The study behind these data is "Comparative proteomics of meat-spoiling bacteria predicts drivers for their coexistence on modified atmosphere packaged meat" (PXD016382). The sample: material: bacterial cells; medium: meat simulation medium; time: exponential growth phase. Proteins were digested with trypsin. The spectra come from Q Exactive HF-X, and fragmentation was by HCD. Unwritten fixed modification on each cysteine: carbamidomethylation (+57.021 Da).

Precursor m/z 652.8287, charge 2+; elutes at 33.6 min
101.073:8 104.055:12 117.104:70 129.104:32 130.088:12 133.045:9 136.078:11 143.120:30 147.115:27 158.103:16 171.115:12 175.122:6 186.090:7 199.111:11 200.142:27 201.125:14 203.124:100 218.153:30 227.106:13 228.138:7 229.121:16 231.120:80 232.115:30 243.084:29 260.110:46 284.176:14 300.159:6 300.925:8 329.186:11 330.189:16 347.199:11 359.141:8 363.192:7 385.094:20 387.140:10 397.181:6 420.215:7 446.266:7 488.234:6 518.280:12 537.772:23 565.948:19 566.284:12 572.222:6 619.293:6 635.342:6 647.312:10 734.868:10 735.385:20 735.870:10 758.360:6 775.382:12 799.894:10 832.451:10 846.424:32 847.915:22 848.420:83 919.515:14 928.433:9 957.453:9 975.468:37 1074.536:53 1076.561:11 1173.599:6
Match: MVVEAQESFHK, confident, 99%
Modifications: none
Molecular formula: C57H89N15O18S
Monoisotopic mass: 1303.6231 Da
Precursor mass error: +15.1 ppm
Intensity explained: 41%
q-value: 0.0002
Protein match: Glutamyl-tRNA reductase (hemA, A0A1D2KTM0)
Location: 321-331
Protein's organism: Brochothrix thermosphacta
Precursor neutral mass: 1303.643 Da
Fragment ions: a2+ (203.12) | b2+ (231.12) | y9+ (1074.54) | y8+ (975.47) | y1-H2O+ (129.10) | y7+ (846.42) | y1+ (147.12) | y9++ (537.77) | b3+ (330.19) | y2+ (284.18) | y6+ (775.38) | y1-NH3+ (130.09) | immonium M (104.06) | y4+ (518.28) | y8-H2O+ (957.45) | immonium Q (101.07) | y10+ (1173.60) | y8++ (488.23) | internal VEA (300.16) | y6-NH3+ (758.36)